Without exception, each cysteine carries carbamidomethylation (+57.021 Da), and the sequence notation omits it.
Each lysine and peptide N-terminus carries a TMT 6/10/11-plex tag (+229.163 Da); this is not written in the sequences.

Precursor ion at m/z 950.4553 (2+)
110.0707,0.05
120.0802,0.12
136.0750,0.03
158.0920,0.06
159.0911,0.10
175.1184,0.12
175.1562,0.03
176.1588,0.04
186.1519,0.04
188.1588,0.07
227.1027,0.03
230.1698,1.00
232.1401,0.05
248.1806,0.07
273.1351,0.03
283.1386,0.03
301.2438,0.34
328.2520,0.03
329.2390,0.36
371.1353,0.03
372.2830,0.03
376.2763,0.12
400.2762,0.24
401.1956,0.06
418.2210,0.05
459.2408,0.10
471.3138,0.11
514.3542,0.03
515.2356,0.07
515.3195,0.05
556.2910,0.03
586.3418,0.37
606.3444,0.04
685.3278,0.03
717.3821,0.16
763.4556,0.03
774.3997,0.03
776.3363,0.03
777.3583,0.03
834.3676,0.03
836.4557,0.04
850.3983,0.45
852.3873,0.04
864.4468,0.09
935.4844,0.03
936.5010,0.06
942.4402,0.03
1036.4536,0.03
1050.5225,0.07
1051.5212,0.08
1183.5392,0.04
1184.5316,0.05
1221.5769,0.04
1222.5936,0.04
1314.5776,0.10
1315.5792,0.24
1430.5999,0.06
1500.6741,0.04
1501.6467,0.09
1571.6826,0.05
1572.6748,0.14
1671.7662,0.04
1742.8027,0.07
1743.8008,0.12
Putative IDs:
  VAADMFADGNFNWGR - very strong, 99%
Modified residues: only the fixed ones; Elemental formula: C82[13C]4H123N22[15N]O24S; Monoisotopic mass: 1898.8937 Da; Cleavages seen: 12 of 14; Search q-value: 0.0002; Source protein: Apoptosis regulator BAX (Bax, Q07813); Position in protein: 95-109; Species: Mus musculus
Assignments: 175.1184 (y1), 232.1401 (y2), 418.2210 (y3), 850.3983 (y7), 1036.4536 (y9), 1183.5392 (y10), 1314.5776 (y11), 1571.6826 (y14), 329.2390 (b1), 400.2762 (b2), 471.3138 (b3), 586.3418 (b4), 717.3821 (b5), 864.4468 (b6), 935.4844 (b7), 1050.5225 (b8), 1221.5769 (b10), 158.0920 (y1-NH3), 401.1956 (y3-NH3), 515.2356 (y4-NH3), 776.3363 (y6-NH3), 301.2438 (a1), 372.2830 (a2), 836.4557 (a6), 120.0802 (imm(F)), 159.0911 (imm(W)), 230.1698 (intact tag), 1051.5212 (b8 M+1)

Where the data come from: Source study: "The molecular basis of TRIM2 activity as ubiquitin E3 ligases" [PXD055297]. Organisms in this study: Homo sapiens and Mus musculus. Proteolysis: trypsin. How were the ions fragmented? By HCD.